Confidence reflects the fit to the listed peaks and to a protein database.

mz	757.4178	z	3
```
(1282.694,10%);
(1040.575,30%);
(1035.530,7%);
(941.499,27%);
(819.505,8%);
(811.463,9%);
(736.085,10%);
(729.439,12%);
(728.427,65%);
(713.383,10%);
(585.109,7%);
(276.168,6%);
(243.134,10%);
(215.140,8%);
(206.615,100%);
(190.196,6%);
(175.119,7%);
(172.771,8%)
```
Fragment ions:
  175.119 y1
  215.140 internal IE-CO
  243.134 internal IE
  276.168 y2
  713.383 b7
  728.427 y6
  736.085 parent-CH4SO³⁺
  811.463 y7-CH4SO
  941.499 b9
  1040.575 b10
  1282.694 b12
Top candidate: RVIEGTGVEVIEIM[Oxidation]PILETR
Confidence: high, 90%
Lower-ranked matches: none close
Modifications: oxidation on M14; Elemental formula: C99H172N26O32S; Monoisotopic mass: 2269.2352 Da; Explained intensity: 56%; Cleavages seen: 7 of 19; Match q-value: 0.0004

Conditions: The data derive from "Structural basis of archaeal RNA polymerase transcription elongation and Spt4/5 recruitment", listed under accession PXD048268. The sample was obtained from Pyrococcus furiosus. Sample conditions: material: His-tag affinity eluate from cell lysate; genotype: His-tagged rpoD (RNA polymerase subunit D); treatment: pulldown bait: His-tagged RNA polymerase; time: 12 hours growth; medium: half-strength SME with yeast extract, peptone, pyruvate; setting: 95 °C, anaerobic. The proteins underwent trypsin digestion. Which instrument? Q Exactive HF.